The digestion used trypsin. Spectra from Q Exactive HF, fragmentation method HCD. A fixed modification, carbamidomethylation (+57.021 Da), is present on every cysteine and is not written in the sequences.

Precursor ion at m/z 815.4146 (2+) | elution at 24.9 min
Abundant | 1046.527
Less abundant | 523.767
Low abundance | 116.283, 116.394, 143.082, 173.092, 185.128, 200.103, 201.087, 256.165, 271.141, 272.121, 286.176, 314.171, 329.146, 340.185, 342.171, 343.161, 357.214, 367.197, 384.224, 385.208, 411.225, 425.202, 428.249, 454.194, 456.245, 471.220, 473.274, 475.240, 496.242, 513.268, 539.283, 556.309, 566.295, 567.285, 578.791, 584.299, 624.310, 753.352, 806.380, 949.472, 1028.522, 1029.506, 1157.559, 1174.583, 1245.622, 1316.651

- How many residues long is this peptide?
  A total of 16 residues.

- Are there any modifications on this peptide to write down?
  Nope.

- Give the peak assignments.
  - y5, 567.285
- y6, 624.310
- y7, 753.352
- y9, 949.472
- y9++, 475.240
- y10, 1046.527
- y10++, 523.767
- y11, 1174.583
- y12, 1245.622
- y13, 1316.651
- b2, 201.087
- b3, 314.171
- b4, 385.208
- b5, 456.245
- b6, 584.299
- y10-H2O, 1028.522
- y10-NH3, 1029.506
- y11-NH3, 1157.559
- y11-H2O++, 578.791
- b4-H2O, 367.197
- b6-H2O, 566.295
- a2, 173.092
- a3, 286.176
- a4, 357.214
- a5, 428.249
- a6, 556.309
- int AA, 143.082
- int IA, 185.128
- int AQ, 200.103
- int IAA, 256.165
- int AAQ, 271.141
- int IAAQ, 384.224

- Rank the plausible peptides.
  {"AEIAAQPPVEGSYAAR": 0.99}